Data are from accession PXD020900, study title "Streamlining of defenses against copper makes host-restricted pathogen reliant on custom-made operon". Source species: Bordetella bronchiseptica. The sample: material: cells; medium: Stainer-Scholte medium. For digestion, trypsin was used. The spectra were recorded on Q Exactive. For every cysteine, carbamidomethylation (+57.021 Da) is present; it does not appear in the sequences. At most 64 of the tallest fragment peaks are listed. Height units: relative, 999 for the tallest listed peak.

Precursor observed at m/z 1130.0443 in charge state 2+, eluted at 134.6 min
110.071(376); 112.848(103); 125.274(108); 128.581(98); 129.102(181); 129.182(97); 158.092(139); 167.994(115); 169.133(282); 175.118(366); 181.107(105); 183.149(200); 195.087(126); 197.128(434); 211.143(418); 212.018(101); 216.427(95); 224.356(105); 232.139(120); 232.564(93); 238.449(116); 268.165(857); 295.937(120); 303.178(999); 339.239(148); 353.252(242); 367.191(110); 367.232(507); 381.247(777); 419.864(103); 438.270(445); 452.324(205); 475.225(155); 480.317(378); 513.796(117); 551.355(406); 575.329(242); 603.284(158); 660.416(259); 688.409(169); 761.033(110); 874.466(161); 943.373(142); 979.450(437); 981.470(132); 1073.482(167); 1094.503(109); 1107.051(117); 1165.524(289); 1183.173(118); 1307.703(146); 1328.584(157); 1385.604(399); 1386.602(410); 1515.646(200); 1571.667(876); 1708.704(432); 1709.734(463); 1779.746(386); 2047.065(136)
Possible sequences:
1. IPVAVAHGEGYADFTQQGDAGR, 99%
PTMs: none
Calculated mass: 2258.0716 Da
Error: +1.1 ppm
Matched intensity: 78%
Cleavages seen: 16 of 21
Source protein: Phosphoribosylformylglycinamidine synthase (purL, A0ABR4RA34)
Organism: Bordetella bronchiseptica
Measured neutral mass: 2258.074 Da
Order not shown by the fragments: V3-A4, G8-E9, F14-Q16, G18-D19
Fragment annotation: 175.118 -> y1+, 232.139 -> y2+, 303.178 -> y3+, 475.225 -> y5+, 603.284 -> y6+, 979.450 -> y9+, 1094.503 -> y10+, 1165.524 -> y11+, 1328.584 -> y12+, 1385.604 -> y13+, 1571.667 -> y15+, 1708.704 -> y16+, 1779.746 -> y17+, 1073.482 -> y21++, 211.143 -> b2+, 381.247 -> b4+, 480.317 -> b5+, 551.355 -> b6+, 688.409 -> b7+, 874.466 -> b9+, 158.092 -> y1-NH3+, 183.149 -> a2+, 353.252 -> a4+, 452.324 -> a5+, 660.416 -> a7+, 169.133 -> int(PV-CO), 195.087 -> int(HG), 197.128 -> int(PV), 268.165 -> int(PVA), 367.232 -> int(PVAV), 438.270 -> int(PVAVA), 575.329 -> int(PVAVAH), 110.071 -> immonium H, 1386.602 -> y13+ M+1